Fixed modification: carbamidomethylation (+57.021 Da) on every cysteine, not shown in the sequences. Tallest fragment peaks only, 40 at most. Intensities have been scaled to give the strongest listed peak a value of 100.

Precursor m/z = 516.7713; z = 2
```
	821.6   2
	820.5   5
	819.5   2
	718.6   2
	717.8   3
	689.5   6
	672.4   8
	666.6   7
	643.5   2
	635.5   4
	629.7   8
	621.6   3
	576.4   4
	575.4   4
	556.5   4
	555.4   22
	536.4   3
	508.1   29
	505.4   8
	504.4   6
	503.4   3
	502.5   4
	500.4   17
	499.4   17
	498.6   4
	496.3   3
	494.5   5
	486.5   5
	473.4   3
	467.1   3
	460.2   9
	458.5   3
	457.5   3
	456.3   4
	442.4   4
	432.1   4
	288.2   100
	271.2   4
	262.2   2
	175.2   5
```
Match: YDAQLSLGR[Label:13C(6)15N(4)] [45%] / ESFNPPTLK [10%]
Another sequence also explains some of the peaks.
Ion assignments for the first candidate: {"y4+": 442.4, "y5+": 555.4, "b4-H2O+": 460.2, "parent-H2O++": 508.1, "y5+ M+1": 556.5}

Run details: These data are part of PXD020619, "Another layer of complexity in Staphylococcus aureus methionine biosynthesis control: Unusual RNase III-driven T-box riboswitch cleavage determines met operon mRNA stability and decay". Derived from Staphylococcus aureus subsp. aureus str. Newman. Proteins were proteolysed with trypsin. The spectra were recorded with CID fragmentation. MS2 resolution: low (0.5 m/z tolerance).